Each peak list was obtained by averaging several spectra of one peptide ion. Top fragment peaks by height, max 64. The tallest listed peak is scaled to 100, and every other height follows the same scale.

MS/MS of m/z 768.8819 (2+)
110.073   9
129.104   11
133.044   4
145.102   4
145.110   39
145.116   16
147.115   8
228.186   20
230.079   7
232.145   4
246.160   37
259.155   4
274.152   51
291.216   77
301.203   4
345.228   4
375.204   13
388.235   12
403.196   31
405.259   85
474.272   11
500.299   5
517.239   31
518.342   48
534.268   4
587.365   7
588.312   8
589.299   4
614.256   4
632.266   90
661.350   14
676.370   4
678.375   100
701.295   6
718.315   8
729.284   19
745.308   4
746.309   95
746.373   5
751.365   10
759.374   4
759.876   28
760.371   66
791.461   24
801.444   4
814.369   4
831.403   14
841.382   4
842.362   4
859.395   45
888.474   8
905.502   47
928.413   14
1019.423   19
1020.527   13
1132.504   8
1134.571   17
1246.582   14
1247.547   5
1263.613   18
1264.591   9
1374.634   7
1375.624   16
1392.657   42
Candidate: (+144.10)-EENDNIC(+57.02)LNK(+144.10) - 99%
Mods: an iTRAQ 4-plex tag on the N-terminus, carbamidomethylation on C7 and an iTRAQ 4-plex tag on K10; Formula: C57[13C]6H105N17[15N]2O23S; Intensity explained: 80%; Stretches of unproven order: none
What each peak is:
immonium C(cam) 133.04
whole tag 145.11
ND internal 230.08
a1 246.16
b1 274.15
y1 291.22
a2 375.20
y2-NH3 388.24
b2 403.20
y2 405.26
b3 517.24
y3 518.34
b4-H2O 614.26
b4 632.27
y4-NH3 661.35
y4 678.38
a5 718.32
b5-NH3 729.28
b5 746.31
precursor-H2O^2 759.88
precursor-NH3^2 760.37
y5 791.46
a6 831.40
b6-H2O 841.38
b6-NH3 842.36
b6 859.40
y6-NH3 888.47
y6 905.50
b7 1019.42
y7 1020.53
b8 1132.50
y8 1134.57
y9 1263.61

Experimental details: The sample originates from Plasmodium falciparum. The spectra were recorded with HCD fragmentation.